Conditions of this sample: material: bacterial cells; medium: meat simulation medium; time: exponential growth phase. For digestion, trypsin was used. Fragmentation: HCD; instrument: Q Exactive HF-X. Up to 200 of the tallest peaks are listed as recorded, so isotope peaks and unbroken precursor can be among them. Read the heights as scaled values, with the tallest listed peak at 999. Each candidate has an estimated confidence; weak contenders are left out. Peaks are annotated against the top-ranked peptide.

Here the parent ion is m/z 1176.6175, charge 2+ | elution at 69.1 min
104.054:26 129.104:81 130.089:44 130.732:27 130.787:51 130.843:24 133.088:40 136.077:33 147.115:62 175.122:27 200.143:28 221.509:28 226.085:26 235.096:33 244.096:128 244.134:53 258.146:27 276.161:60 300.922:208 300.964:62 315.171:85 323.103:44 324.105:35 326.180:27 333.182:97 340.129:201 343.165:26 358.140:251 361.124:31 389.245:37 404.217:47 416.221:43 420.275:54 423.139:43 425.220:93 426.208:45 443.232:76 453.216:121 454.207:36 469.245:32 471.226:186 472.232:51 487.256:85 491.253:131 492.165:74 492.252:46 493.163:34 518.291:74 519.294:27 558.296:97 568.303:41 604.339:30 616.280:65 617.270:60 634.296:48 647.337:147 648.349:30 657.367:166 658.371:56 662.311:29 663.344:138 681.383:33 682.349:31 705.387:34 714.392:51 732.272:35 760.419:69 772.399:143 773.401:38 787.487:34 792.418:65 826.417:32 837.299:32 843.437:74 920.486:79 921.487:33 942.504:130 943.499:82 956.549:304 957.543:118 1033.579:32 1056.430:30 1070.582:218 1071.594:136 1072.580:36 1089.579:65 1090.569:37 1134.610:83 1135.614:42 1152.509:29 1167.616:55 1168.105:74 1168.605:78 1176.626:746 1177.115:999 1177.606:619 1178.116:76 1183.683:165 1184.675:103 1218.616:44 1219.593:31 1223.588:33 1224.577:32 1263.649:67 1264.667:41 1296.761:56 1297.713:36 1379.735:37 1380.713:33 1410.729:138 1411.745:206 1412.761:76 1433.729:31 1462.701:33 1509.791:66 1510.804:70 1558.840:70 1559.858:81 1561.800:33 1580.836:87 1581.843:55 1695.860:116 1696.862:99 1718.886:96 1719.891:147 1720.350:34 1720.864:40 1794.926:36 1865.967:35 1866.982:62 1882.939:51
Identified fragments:
- y1, 147.115
- y2, 276.161
- y3, 333.182
- y4, 404.217
- y5, 491.253
- y6, 604.339
- y7, 705.387
- y8, 792.418
- y9, 920.486
- y10, 1033.579
- y11, 1134.610
- y12, 1263.649
- y13, 1410.729
- y14, 1509.791
- y15, 1580.836
- y16, 1695.860
- y17, 1794.926
- y18, 1865.967
- b2, 244.134
- b3, 315.171
- b4, 416.221
- b5, 487.256
- b6, 558.296
- b7, 657.367
- b8, 772.399
- b9, 843.437
- b10, 942.504
- b11, 1089.579
- b12, 1218.616
- y1-H2O, 129.104
- y1-NH3, 130.089
- y2-H2O, 258.146
- b5-H2O, 469.245
- b9-NH3, 826.417
- precursor-H2O^2, 1167.616
- y5+i, 492.252
- b7+i, 658.371
- b8+i, 773.401
- y9+i, 921.487
- b10+i, 943.499
- y11+i, 1135.614
- y13+i, 1411.745
- y14+i, 1510.804
- y15+i, 1581.843
- y16+i, 1696.862
- y18+i, 1866.982
Candidates: {"KDATAAVDAVFETIQSTLSAGEK": "99%"}
Theoretical neutral mass: 2351.1856 Da; Precursor error: +14.8 ppm; Explained intensity: 30%; Backbone bonds with an ion: 21 of 22; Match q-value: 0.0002; Protein's organism: Carnobacterium divergens; Order not shown by the fragments: K1-D2
Looks chimeric with: ENNLYC[+57.0215]FDLLNPVIEEIEK/2 at m/z 1176.59, with b2 244.096, b3 358.140, y3 389.245, b4 471.226, y4 518.291, b5 634.296, y5 647.337, y6 760.419, y8 956.549, y9 1070.582, y11 1296.761, y14 1718.886